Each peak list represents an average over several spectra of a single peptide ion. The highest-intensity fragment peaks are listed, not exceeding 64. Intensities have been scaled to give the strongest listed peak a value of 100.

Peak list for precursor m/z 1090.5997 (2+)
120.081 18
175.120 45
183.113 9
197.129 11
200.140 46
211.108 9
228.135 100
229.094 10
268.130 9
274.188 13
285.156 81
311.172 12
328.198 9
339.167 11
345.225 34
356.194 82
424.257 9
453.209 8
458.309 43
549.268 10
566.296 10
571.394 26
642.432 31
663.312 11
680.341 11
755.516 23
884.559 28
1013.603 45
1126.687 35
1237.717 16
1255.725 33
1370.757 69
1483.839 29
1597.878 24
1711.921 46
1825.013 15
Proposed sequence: NLGAINNLDELEELAILAVR - 0.99
Mods: none
Chemical formula: C95H162N26O32
Calculated mass: 2179.1848 Da
Matched intensity: 91%
Organism: Escherichia coli
Residues whose order the peaks leave open: N1-L2
Fragment ions: y1 at 175.120, y2 at 274.188, y3 at 345.225, y4 at 458.309, y5 at 571.394, y6 at 642.432, y7 at 755.516, y8 at 884.559, y9 at 1013.603, y10 at 1126.687, y11 at 1255.725, y12 at 1370.757, y13 at 1483.839, y14 at 1597.878, y15 at 1711.921, y16 at 1825.013, b2 at 228.135, b3 at 285.156, b4 at 356.194, y3-NH3 at 328.198, y11-H2O at 1237.717, b2-NH3 at 211.108, b3-NH3 at 268.130, b4-NH3 at 339.167, b6-NH3 at 566.296, b7-NH3 at 680.341, a2 at 200.140, NN internal at 229.094

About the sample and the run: Sample source (organism): Escherichia coli. Acquired with HCD fragmentation.